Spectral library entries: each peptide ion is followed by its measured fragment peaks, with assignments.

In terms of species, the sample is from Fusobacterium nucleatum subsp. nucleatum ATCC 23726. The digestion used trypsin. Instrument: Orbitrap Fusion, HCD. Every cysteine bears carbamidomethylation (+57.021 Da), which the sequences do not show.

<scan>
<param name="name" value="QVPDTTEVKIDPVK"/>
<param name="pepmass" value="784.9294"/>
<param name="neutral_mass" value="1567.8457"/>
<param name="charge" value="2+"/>
<x>136.076 138.091 147.113 149.174 155.118 169.134 173.129 175.119 182.129 183.113 185.092 197.129 200.140 201.124 202.083 210.124 211.108 213.087 228.135 246.182 288.204 296.125 314.135 343.235 357.214 387.272 397.173 458.262 488.320 508.205 516.232 526.215 544.226 565.328 571.347 615.300 622.841 625.284 643.294 651.384 662.363 671.368 699.441 738.415 771.390 787.421 798.510 809.453 866.463 884.473 902.450 923.495 924.481 927.553 981.491 999.500 1028.600 1053.527 1129.647 1167.570 1195.621 1209.605 1244.673 1341.726</x>
<i>56 56 248 70 111 113 48 119 347 594 78 102 999 62 48 157 53 233 209 58 57 53 192 599 55 100 60 124 76 47 46 104 236 69 100 58 47 69 226 80 47 252 186 225 107 109 136 230 104 151 52 65 273 85 69 494 125 100 141 55 66 52 104 506</i>
<annotation>"" "" "y_1" "" "" "internal VP-CO" "" "" "" "" "internal PD-CO" "internal VP" "a_2" "" "" "b_2-H2O" "b_2-NH3" "internal PD" "b_2" "y_2" "" "internal PDT-H2O" "internal PDT" "y_3" "internal EVK" "" "" "y_4" "" "" "" "" "internal PDTTE" "y_10^2" "y_5" "" "y_11^2" "b_6-NH3" "internal PDTTEV" "" "y_12-H2O^2" "y_12^2" "y_6" "" "" "" "y_7" "" "" "" "" "" "" "y_8" "b_9-NH3" "" "y_9" "" "y_10" "" "" "b_11-NH3" "y_11" "y_12"</annotation>
</scan>
Confidence: 0.99

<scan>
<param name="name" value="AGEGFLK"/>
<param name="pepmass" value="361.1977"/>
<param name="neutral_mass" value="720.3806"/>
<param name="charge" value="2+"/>
<x>84.045 84.081 86.097 88.039 101.071 101.107 102.055 104.053 120.081 127.087 129.066 129.102 130.050 130.086 136.076 141.066 147.113 149.174 159.077 167.082 169.061 173.129 175.090 175.119 177.102 185.165 187.072 195.077 197.129 199.072 199.108 205.098 213.087 215.139 223.072 227.103 233.165 234.145 241.082 242.187 243.171 244.093 255.134 258.145 260.197 261.124 273.160 276.156 288.135 289.119 312.156 316.130 334.140 345.156 346.140 363.167 371.241 373.209 391.162 407.266 458.241 464.287 476.251 650.351</x>
<i>304 404 732 52 199 26 293 144 999 26 246 566 32 545 89 70 744 24 96 55 36 44 50 58 268 136 309 65 35 28 68 134 42 26 25 66 78 30 53 76 22 210 26 56 374 24 23 35 40 51 30 24 53 93 30 171 64 87 33 49 32 113 26 44</i>
<annotation>"Imm-E-H2O" "Imm-K-NH3" "Imm-L/I" "" "a_2" "Imm-K" "Imm-E" "" "Imm-F" "" "b_2" "y_1-H2O" "" "y_1-NH3" "" "" "y_1" "" "internal GE-CO" "" "internal GE-H2O" "" "" "" "internal GF-CO" "" "internal GE" "" "" "" "" "internal GF" "" "" "" "" "" "" "" "y_2-H2O" "y_2-NH3" "internal GEG" "" "" "y_2" "" "" "" "" "" "" "internal EGF-H2O" "internal EGF" "" "" "" "" "" "internal GEGF" "y_3" "" "y_4" "" "y_6"</annotation>
</scan>
Confidence: 0.99